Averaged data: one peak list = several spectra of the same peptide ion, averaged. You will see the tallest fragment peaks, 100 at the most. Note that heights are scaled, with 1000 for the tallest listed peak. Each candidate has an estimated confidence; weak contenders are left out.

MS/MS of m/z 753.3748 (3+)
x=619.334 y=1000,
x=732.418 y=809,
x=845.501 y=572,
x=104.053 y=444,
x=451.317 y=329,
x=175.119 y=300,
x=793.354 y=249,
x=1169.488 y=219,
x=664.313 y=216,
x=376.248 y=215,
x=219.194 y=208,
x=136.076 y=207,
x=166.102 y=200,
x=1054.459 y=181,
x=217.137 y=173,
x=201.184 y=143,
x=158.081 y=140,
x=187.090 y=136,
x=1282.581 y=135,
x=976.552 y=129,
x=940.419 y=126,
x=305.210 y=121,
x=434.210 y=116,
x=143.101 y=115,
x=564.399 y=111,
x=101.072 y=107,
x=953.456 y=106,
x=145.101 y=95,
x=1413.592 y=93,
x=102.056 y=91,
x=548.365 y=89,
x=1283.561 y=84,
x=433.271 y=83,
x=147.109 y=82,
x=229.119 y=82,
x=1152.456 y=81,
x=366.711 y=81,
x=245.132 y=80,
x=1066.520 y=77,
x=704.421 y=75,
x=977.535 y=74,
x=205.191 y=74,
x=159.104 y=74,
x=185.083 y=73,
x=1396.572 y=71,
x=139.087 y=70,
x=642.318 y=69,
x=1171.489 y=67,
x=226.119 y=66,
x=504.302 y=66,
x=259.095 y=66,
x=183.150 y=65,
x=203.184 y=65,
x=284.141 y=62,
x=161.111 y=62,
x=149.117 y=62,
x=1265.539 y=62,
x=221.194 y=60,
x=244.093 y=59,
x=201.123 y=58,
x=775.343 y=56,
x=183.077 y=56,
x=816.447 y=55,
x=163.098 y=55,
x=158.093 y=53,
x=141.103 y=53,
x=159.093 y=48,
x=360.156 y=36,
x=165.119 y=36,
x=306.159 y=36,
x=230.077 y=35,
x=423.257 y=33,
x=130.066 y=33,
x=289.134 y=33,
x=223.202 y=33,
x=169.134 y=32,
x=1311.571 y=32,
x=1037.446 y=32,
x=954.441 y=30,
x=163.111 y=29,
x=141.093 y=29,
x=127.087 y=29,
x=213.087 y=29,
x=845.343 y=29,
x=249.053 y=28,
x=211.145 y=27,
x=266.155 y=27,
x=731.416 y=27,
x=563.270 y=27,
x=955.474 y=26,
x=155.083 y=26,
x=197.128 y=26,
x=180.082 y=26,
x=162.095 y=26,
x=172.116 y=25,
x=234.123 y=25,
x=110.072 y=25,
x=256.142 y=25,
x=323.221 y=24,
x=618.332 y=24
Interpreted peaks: 175.119 (y(1) +R), 306.159 (y(2) +M), 434.210 (y(3) +Q), 563.270 (y(4) +E), 664.313 (y(5) +T), 793.354 (y(6) +E), 940.419 (y(7) +F), 1054.459 (y(8) +N), 1169.488 (y(9) +D), 1282.581 (y(10) +L), 1413.592 (y(11) +M), 376.248 (b(1) +[+304.2054]-A), 433.271 (b(2) +G), 504.302 (b(3) +A), 619.334 (b(4) +D), 732.418 (b(5) +I), 845.501 (b(6) +I), 976.552 (b(7) +M), 158.093 (y(1)-NH3), 289.134 (y(2)-NH3), 775.343 (y(6)-H2O), 1037.446 (y(8)-NH3), 1152.456 (y(9)-NH3), 1265.539 (y(10)-NH3), 1396.572 (y(11)-NH3), 704.421 (a(5)), 201.123 (internal DI-CO), 217.137 (internal IM-CO), 229.119 (internal DI), 230.077 (internal DN), 244.093 (internal GAD), 245.132 (internal IM), 360.156 (internal MLD), 101.072 (immonium Q), 102.056 (immonium E), 104.053 (immonium M), 305.210 (intact tag)
Call: [+304.2054]-AGADIIMLDNFETEQMR
Estimated confidence: confident, 99%
Monoisotopic mass: 2257.1026 Da | Matched intensity: 60% | Source protein: Nicotinate-nucleotide pyrophosphorylase [carboxylating] (nadC, P30011) | Residues: 228-244 | Species: Escherichia coli

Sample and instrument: Source species: Escherichia coli. Fragmentation mode: HCD.